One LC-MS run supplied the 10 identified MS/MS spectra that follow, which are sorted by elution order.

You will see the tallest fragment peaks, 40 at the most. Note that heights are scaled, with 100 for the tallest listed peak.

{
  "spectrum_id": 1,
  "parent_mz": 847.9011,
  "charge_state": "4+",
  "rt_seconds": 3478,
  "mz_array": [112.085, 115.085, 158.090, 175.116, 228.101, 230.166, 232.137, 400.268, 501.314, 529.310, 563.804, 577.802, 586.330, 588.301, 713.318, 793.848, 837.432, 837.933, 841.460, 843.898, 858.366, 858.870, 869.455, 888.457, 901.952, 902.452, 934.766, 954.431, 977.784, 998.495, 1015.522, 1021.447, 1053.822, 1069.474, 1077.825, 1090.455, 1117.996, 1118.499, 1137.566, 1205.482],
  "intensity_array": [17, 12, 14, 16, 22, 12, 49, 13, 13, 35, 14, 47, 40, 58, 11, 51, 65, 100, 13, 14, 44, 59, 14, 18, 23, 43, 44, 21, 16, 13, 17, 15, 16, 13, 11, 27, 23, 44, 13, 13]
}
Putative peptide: (+229.16)-GLEGPWERPPPLDEPQRDGNSEDQVEGR
Estimated confidence: 99%
Runners-up: n/a
Calculated mass: 3387.6283 Da
Ion assignments:
b13++ isotope	837.933
b13++	837.432
y15++ isotope	858.870
y5+	588.301
y14++	793.848
y2+	232.137
b8++	577.802
y15++	858.366
y20++ isotope	1118.499
b14++ isotope	902.452
b4+	586.330
b3+	529.310
y10+	1090.455
b14++	901.952
y20++	1117.996
Imm-R-NH3	112.085
y1+	175.116
b6+	869.455
y1-NH3+	158.090
a3+	501.314
b7+	998.495
a6+	841.460
y11+	1205.482
b8-NH3+	1137.566
y19++	1069.474
b2+	400.268
cleaved tag	230.166
y19+++	713.318

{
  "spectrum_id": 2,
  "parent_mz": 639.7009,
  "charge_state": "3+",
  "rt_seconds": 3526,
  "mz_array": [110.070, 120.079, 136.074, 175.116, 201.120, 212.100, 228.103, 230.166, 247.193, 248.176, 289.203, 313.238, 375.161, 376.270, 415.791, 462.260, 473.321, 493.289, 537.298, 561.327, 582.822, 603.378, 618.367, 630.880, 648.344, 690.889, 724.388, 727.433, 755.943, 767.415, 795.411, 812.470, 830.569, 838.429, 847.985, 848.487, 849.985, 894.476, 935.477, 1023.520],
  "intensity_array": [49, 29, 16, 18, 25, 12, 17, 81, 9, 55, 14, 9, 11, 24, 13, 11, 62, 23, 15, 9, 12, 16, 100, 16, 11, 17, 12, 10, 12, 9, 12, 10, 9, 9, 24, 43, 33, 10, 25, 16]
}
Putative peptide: (+229.16)-SM(+15.99)FTFVEK(+229.16)PK(+229.16)
Estimated confidence: 99%
Runners-up: n/a
Calculated mass: 1916.1050 Da
Ion assignments:
precursor-CH4SO+++	618.367
cleaved tag	230.166
y2+	473.321
Imm-F	120.079
y1+	376.270
b7-CH4SO+	1023.520
y6++	603.378
a1+	289.203
y3++	415.791
b5-CH4SO+	795.411
b4-CH4SO+	648.344
b6-CH4SO+	894.476
y8++	727.433
y3+	830.569

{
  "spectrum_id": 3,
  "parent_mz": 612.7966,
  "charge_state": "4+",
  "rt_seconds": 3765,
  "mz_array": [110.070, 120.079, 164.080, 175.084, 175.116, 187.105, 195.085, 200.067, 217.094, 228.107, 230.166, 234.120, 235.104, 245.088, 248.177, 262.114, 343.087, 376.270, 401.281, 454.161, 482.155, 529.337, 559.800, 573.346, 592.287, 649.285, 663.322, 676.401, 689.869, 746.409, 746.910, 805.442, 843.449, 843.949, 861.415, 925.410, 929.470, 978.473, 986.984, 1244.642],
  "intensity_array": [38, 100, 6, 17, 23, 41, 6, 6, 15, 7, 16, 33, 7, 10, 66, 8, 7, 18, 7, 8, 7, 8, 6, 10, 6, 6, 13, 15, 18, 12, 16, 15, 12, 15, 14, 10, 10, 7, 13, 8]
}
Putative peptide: (+229.16)-NFDVDGDGHISQEEFQIIR
Estimated confidence: 90%
Runners-up: n/a
Calculated mass: 2447.1920 Da
Ion assignments:
Imm-F	120.079
Imm-H	110.070
y1+	175.116
cleaved tag	230.166
y5+	676.401
y6+	805.442
y10-H2O+	1244.642
y4+	529.337
y3+	401.281

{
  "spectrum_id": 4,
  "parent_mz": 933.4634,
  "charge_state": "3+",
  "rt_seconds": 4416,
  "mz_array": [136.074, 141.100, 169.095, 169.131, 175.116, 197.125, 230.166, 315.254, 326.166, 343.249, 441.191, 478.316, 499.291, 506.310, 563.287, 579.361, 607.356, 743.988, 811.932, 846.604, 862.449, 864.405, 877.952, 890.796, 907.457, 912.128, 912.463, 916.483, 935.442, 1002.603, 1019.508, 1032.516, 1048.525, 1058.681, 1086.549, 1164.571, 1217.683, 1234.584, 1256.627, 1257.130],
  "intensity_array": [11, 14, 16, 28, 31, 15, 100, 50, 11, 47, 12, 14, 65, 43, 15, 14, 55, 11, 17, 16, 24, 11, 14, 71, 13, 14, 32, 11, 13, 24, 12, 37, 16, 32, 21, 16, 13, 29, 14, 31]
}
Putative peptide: (+229.16)-IYTPM(+15.99)EYK(+229.16)GELASYDM(+15.99)QLR
Estimated confidence: 90%
Runners-up: n/a
Calculated mass: 2797.4072 Da
Ion assignments:
cleaved tag	230.166
y4-CH4SO+	499.291
b3+	607.356
a1+	315.254
b1+	343.249
b2+	506.310
precursor-CH4SO+++ isotope	912.463
y1+	175.116
y11-CH4SO+	1234.584
y9-CH4SO+	1048.525
y4+	563.287
precursor-CH4SO+++	912.128
a3+	579.361
a2+	478.316
y8-CH4SO+	935.442
y7-CH4SO+	864.405
b6-CH4SO+	916.483
Imm-Y	136.074

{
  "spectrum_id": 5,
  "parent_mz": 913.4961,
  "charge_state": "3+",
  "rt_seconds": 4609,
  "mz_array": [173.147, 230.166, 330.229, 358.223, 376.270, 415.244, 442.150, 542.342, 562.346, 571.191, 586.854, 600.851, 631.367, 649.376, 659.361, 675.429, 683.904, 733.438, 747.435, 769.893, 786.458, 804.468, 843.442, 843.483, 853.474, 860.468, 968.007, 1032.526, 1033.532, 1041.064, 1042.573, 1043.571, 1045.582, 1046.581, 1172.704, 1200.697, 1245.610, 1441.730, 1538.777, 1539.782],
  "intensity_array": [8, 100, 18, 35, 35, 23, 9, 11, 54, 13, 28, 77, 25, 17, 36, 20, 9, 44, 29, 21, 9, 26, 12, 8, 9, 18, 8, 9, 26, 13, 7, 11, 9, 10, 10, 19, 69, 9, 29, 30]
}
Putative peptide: (+229.16)-QGPFPSK(+229.16)PPVPDNDEIWK(+229.16)
Estimated confidence: 99%
Runners-up: n/a
Calculated mass: 2737.5048 Da
Ion assignments:
cleaved tag	230.166
b7++	600.851
y8+	1245.610
y2+	562.346
b4+	659.361
b1+	358.223
y1+	376.270
y11+ isotope	1539.782
b10++	747.435
y11+	1538.777
y4+	804.468
y6+	1033.532
a4+	631.367
b2+	415.244
y11++	769.893
y3+	675.429
b7+	1200.697
a1+	330.229
b8++	649.376
PDNDE internal	571.191
b6+	843.442
PSK(+229.16) internal	542.342
a7+	1172.704
y10+	1441.730
y4-H2O+	786.458
b12++	853.474
PDND internal	442.150
b15++	1032.526
b14++	968.007

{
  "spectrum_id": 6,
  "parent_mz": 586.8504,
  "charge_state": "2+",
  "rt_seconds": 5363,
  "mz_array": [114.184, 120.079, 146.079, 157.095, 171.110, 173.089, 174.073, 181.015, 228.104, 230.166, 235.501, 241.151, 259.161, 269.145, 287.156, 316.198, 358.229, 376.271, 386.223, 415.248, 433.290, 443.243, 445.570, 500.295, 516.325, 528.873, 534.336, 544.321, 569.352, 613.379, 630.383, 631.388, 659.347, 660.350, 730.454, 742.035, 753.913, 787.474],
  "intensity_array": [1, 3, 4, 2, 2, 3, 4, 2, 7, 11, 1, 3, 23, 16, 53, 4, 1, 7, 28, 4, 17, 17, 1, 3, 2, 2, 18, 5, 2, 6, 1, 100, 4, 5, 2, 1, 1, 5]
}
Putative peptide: (+229.16)-GTPGPTGK(+229.16)
Estimated confidence: 90%
Runners-up: n/a
Calculated mass: 1171.6967 Da
Ion assignments:
y4+	631.388
y3+	534.336
y2+	433.290
cleaved tag	230.166
y1+	376.271
y4-H2O+	613.379
y4++	316.198
y3-H2O+	516.325

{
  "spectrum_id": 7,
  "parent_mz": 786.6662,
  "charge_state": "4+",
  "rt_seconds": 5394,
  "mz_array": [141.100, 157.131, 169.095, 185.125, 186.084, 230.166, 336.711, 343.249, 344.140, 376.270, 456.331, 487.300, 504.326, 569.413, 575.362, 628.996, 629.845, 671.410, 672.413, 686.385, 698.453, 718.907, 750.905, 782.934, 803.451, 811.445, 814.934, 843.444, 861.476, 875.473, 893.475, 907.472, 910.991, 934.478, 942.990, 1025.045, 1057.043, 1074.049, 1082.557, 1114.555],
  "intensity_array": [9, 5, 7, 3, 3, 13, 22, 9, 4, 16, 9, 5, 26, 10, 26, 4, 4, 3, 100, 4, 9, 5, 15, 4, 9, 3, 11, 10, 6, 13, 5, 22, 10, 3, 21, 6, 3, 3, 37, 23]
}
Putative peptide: (+229.16)-LLIEM(+15.99)EQRLEQGQAIDDLMPAQK(+229.16)
Estimated confidence: 99%
Runners-up: n/a
Calculated mass: 3142.6772 Da
Ion assignments:
y4+	672.413
y3+	575.362
y2+	504.326
b17++	1114.555
y4++	336.711
b13++	907.472
b14++	942.990
y1+	376.270
b10++	750.905
cleaved tag	230.166
b11++	814.934
b12++	843.444
b3+	569.413
y5+	803.451
b2+	456.331
PA-CO internal	141.100
b4+	698.453
b1+	343.249
PA internal	169.095
AI-CO internal	157.131
y2-NH3+	487.300
IDD internal	344.140
b9++	686.385
b8++	629.845
b16++	1057.043
AI internal	185.125
QG internal	186.084

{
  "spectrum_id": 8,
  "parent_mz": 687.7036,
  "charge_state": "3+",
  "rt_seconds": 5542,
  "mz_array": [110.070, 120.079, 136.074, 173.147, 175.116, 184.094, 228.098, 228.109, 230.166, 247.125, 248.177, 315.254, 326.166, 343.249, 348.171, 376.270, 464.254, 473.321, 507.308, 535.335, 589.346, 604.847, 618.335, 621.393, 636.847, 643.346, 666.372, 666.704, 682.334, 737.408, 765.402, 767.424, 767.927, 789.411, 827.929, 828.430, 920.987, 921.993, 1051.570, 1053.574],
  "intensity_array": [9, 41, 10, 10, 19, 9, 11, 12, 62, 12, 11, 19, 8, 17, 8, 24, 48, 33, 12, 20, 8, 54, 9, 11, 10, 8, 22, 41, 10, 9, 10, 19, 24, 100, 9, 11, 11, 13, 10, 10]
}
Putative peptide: (+229.16)-LM(+15.99)YFK(+229.16)DPLDAFAR
Estimated confidence: 90%
Runners-up: n/a
Calculated mass: 2060.1171 Da
Ion assignments:
y7+	789.411
cleaved tag	230.166
y4+	464.254
Imm-F	120.079
precursor-CH4SO+++ isotope	666.704
precursor-CH4SO+++	666.372
y1+	175.116
a1+	315.254
b1+	343.249
b6++	636.847
Imm-Y	136.074
DPL internal	326.166
b3-CH4SO+	589.346

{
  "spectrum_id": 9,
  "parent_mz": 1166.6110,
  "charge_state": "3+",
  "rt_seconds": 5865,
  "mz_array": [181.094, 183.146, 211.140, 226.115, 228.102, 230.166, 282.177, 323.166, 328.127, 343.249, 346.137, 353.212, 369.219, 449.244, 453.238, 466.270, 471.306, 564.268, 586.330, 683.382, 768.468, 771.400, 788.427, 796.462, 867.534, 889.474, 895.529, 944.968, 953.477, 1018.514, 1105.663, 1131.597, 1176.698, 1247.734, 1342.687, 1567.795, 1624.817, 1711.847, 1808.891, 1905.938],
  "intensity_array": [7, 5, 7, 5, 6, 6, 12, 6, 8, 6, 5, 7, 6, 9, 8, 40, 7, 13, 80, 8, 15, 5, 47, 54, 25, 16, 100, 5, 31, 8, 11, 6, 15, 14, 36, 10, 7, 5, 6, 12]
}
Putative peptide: (+229.16)-LQDPLVPIAAPTM(+15.99)PPSGPQPNLETPPQPPPR
Estimated confidence: 99%
Runners-up: n/a
Calculated mass: 3496.8591 Da
Ion assignments:
b6+	895.529
b3+	586.330
b5+	796.462
y7+	788.427
y4+	466.270
y12+	1342.687
y18++	953.477
a6+	867.534
y8+	889.474
b9+	1176.698
a5+	768.468
b10+	1247.734
PPSGPQ internal	564.268
PIA internal	282.177
y18+	1905.938
b8+	1105.663
y14+	1567.795
y4-NH3+	449.244
y9+	1018.514
PTM(+15.99)-H2O internal	328.127
QPNL internal	453.238
b4+	683.382
b2+	471.306
y15+	1624.817
PIAA internal	353.212
PL internal	211.140
y17+	1808.891
cleaved tag	230.166
y3+	369.219
y10+	1131.597
b1+	343.249
PQP internal	323.166
PTM(+15.99) internal	346.137
PQ internal	226.115
y16+	1711.847
PL-CO internal	183.146
y7-NH3+	771.400
y18-NH3++	944.968

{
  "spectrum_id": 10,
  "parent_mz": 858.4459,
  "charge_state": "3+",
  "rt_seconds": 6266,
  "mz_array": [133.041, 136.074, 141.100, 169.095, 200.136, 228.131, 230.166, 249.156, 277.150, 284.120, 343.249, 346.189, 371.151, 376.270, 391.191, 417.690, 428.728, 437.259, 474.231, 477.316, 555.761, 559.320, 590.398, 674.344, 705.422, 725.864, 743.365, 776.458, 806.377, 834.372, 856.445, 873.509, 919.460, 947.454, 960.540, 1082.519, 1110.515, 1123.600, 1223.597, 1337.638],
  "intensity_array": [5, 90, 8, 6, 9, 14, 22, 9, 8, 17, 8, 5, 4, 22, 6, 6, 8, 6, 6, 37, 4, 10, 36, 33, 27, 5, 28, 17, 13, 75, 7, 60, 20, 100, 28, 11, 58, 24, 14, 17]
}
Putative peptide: (+229.16)-ISEDC(+57.02)LYLNIYSPADLTK(+229.16)
Estimated confidence: 99%
Runners-up: n/a
Calculated mass: 2572.3500 Da
Ion assignments:
b6+	947.454
Imm-Y	136.074
b5+	834.372
y6+	873.509
b7+	1110.515
y2+	477.316
y3+	590.398
b4+	674.344
y7+	960.540
y4+	705.422
y8+	1123.600
y1+	376.270
cleaved tag	230.166
a6+	919.460
b9+	1337.638
y5+	776.458
PAD internal	284.120
b8+	1223.597
LN internal	228.131
a5+	806.377
a7+	1082.519
b3+	559.320
LN-CO internal	200.136
LY-CO internal	249.156
b1+	343.249
PA-CO internal	141.100
LY internal	277.150
PA internal	169.095
y6++	437.259
YLN internal	391.191
Imm-C(cam)	133.041
SPAD internal	371.151

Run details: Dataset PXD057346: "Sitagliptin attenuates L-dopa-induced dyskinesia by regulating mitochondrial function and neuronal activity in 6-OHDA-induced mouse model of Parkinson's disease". This sample is of Mus musculus origin. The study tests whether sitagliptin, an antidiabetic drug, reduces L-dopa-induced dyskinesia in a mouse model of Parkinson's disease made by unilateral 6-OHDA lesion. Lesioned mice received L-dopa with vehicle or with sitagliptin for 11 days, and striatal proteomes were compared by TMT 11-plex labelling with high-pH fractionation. Sample details: run type: fraction series; material: striatum; mixed conditions: vehicle + L-dopa and sitagliptin + L-dopa; fraction: fraction 05. Proteins were digested with trypsin. How were the spectra acquired? On Orbitrap Exploris 240, using HCD.